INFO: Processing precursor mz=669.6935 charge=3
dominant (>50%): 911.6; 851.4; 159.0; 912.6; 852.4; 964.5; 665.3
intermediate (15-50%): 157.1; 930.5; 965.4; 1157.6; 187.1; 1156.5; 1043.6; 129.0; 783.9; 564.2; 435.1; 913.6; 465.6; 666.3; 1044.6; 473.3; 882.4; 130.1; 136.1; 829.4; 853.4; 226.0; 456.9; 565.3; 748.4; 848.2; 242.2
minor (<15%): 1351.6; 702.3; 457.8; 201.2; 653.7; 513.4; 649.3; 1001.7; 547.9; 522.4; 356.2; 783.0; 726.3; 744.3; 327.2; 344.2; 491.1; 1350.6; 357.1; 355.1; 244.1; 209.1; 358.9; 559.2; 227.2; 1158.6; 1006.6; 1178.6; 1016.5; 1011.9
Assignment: SVTDRAAQTLLWTELFR - secure, 99%
Share of listed intensity explained: 47%
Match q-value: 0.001
Protein: NADH dehydrogenase [ubiquinone] iron-sulfur protein 8, mitochondrial (ndufs8.L, Q66KT2)
Protein positions: 47-63
Organism: Xenopus laevis
Observed mass: 2006.059 Da
Stretches of unproven order: S1-V2, T3-R5, L15-R17
Fragment matches: 157.1: y1-H2O | 159.0: W immonium | 187.1: b2 | 435.1: y3 | 456.9: b9-H2O 2+ | 465.6: b9 2+ | 513.4: b10-H2O 2+ | 522.4: b10 2+ | 559.2: b5 | 564.2: y4 | 653.7: y10 2+ | 665.3: y5 | 666.3: y5 M+1 | 829.4: b8 | 851.4: y6 | 930.5: b9 | 964.5: y7 | 965.4: y7 M+1 | 1043.6: b10 | 1044.6: b10 M+1 | 1156.5: b11 | 1178.6: y9

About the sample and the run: Source species: Xenopus laevis. Sample details: material: egg extract; extract: biotinylated H3.3 N-terminal tail peptide pull-down, streptavidin beads. Digestion was done with trypsin. The peptide ions were fragmented by HCD; the mass spectrometer was Orbitrap Fusion. The fragment scans are low resolution (about ±0.5 m/z).